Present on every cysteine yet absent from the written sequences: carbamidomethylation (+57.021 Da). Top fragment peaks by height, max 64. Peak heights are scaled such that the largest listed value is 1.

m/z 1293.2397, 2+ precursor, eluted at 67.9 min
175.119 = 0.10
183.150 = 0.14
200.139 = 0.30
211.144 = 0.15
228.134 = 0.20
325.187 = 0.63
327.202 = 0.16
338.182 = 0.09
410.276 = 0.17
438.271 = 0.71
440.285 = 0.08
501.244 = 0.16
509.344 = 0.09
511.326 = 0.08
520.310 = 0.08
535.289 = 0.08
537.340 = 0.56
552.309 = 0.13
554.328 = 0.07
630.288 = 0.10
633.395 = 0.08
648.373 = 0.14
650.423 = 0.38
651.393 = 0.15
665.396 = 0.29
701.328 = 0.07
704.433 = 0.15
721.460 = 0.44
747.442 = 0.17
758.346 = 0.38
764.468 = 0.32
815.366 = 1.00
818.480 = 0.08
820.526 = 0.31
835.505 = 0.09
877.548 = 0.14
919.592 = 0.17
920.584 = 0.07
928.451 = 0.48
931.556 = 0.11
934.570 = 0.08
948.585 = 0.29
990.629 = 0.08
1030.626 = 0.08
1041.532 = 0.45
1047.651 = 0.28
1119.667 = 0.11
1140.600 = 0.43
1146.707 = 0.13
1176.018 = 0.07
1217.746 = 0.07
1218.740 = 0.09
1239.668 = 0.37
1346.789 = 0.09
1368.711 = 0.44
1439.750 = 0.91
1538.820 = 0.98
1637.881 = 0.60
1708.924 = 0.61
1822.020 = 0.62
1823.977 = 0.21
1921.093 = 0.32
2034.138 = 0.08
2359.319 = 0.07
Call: NIPINLVLAVVAEVVLLGGAEYYR
Estimated probability: 0.99
Close rivals: none close
Mods: none
Precursor mass error: +0.8 ppm
Explained intensity: 85%
Bond coverage: 22 of 23
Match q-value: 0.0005
Stretches of unproven order: N1-I2
Fragment matches:
ion	m/z
y1	175.119
y2	338.182
y3	501.244
y4	630.288
y5	701.328
y6	758.346
y7	815.366
y8	928.451
y9	1041.532
y10	1140.600
y11	1239.668
y12	1368.711
y13	1439.750
y14	1538.820
y15	1637.881
y16	1708.924
y17	1822.020
y18	1921.093
y19	2034.138
b2	228.134
b3	325.187
b4	438.271
b5	552.309
b6	665.396
b7	764.468
b8	877.548
b9	948.585
b10	1047.651
b12	1217.746
b13	1346.789
b5-NH3	535.289
b6-NH3	648.373
b7-NH3	747.442
b9-NH3	931.556
b10-NH3	1030.626
a2	200.139
a4	410.276
a9	920.584
int. IP-CO	183.150
int. IP	211.144
int. NLV	327.202
int. INLV	440.285
int. PINLV	537.340
int. PINLVL	650.423
b12 isotope	1218.740

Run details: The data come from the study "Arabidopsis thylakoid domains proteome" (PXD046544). The sample material stems from Arabidopsis thaliana. Proteolytic enzyme: trypsin. Fragmentation was carried out by HCD, with Q Exactive as the instrument.